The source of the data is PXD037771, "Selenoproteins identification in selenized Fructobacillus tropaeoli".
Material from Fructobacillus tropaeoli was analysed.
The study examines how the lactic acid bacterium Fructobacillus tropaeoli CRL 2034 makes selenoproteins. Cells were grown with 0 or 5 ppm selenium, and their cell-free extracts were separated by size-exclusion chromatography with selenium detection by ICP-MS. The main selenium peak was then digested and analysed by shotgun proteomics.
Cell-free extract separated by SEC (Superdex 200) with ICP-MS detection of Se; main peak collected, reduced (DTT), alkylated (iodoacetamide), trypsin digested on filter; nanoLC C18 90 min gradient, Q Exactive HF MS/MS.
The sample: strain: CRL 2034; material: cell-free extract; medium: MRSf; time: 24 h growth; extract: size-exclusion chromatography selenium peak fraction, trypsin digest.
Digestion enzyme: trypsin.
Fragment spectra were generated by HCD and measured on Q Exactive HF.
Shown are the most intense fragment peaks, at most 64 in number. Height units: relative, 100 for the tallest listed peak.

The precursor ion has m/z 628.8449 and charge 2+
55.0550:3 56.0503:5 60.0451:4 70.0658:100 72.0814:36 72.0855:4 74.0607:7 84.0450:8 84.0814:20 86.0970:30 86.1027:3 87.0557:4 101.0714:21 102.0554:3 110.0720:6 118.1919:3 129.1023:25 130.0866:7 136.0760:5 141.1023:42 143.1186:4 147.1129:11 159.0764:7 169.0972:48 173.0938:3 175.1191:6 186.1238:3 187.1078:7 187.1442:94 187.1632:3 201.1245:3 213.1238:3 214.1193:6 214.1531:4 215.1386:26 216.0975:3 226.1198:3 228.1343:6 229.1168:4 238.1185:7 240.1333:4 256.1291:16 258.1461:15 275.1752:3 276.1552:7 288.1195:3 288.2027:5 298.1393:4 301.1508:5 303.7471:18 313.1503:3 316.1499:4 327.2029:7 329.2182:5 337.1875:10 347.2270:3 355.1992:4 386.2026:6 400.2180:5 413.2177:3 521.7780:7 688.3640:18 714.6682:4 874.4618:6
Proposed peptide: TLPASVGQQVEK (prob. 90%)
Modifications: none; Elemental formula: C54H93N15O19; Calculated monoisotopic mass: 1255.6772 Da; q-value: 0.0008; Source protein: NifU family (IscU) (R53137_KAKDMLNK_01310, A0ABN9Z097); Protein's organism: Fructobacillus tropaeoli; Observed mass: 1255.675 Da
Matched peaks: Imm-S = 60.0451 | Imm-P = 70.0658 | Imm-V = 72.0814 | a1 = 74.0607 | Imm-E-H2O = 84.0450 | Imm-K-NH3 = 84.0814 | Imm-L/I = 86.0970 | Imm-Q = 101.0714 | Imm-E = 102.0554 | y1-H2O = 129.1023 | y1-NH3 = 130.0866 | int PA-CO = 141.1023 | y1 = 147.1129 | int AS = 159.0764 | int PA = 169.0972 | int SV = 187.1078 | a2 = 187.1442 | int VE-CO = 201.1245 | b2 = 215.1386 | int QV = 228.1343 | int VE = 229.1168 | int PAS-H2O = 238.1185 | int PAS = 256.1291 | y2-H2O = 258.1461 | y2 = 276.1552 | int PASV = 355.1992 | y10 2+ = 521.7780 | y6 = 688.3640 | y8 = 874.4618